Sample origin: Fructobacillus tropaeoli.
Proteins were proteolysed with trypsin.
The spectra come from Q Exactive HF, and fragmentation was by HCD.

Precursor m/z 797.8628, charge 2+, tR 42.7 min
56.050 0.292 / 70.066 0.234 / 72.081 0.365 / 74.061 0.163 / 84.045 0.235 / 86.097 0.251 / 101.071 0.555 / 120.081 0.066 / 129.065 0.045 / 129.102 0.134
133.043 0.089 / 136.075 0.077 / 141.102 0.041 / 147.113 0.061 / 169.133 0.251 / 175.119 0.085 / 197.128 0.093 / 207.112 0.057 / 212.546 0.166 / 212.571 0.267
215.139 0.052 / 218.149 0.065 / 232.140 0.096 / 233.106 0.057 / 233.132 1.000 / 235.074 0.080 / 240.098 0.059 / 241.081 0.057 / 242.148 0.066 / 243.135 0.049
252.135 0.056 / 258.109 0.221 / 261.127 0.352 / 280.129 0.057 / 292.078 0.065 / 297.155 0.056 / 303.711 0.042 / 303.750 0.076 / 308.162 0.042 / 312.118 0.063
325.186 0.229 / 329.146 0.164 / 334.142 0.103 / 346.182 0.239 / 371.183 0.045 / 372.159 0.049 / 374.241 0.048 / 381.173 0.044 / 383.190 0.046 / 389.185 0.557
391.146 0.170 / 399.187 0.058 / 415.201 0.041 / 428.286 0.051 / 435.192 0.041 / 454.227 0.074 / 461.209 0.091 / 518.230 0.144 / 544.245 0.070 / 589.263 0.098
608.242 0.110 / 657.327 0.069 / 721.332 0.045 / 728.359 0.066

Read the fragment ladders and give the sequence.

At charge 2+, a precursor m/z of 797.8628 gives a neutral mass of 1593.711 Da.

Stepping through the y ions from the C-terminus, beginning from water plus a proton (19.018):
y1 175.119: +156.101 = R
y2 232.140: +57.021 = G
y3 346.182: +114.042 = N
y4 461.209: +115.027 = D
y5 608.242: +147.033 = M(+15.99)
y6 721.332: +113.090 = L/I
Spacing between the final y ion and MH+: 873.39 = a stretch of undetermined residues

Reading from the N-terminal end, the b series starts at a proton (1.007):
b2 261.127: +260.120 = a gap consistent with L/I + M(+15.99), or P + Y
b3 389.185: +128.058 = Q
b4 518.230: +129.045 = E
b5 589.263: +71.033 = A

Given the precursor mass, the b ion at 589.263 and the y ion at 721.332 break bonds that are 285.13 apart: a gap consistent with E + R, or V + W

Result: (260.120 Da)QEA(285.13 Da)LM[Oxidation]DNGR, incomplete where a mass is shown. Read L as L or I.

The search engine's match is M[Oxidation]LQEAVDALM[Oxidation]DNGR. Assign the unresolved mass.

260.120 = M[Oxidation]L (calculated 260.119)
285.13 = VDA (calculated 285.132)
Whole peptide: calculated 1593.713 Da, measured 1593.711.

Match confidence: firm
Peak annotations: {"a2+": 233.132, "b3+": 389.185, "immonium Q": 101.071, "immonium V": 72.081, "b2+": 261.127, "immonium L/I": 86.097, "y3+": 346.182, "immonium E-H2O": 84.045, "b3-CH4SO+": 325.186, "int. QEA": 329.146, "b4+": 518.230, "y5+": 608.242, "b5+": 589.263, "y2+": 232.140, "b2-CH4SO+": 197.128, "y4+": 461.209, "y1+": 175.119, "b4-CH4SO+": 454.227, "y5-CH4SO+": 544.245, "y6-CH4SO+": 657.327, "b3-NH3+": 372.159, "y6+": 721.332}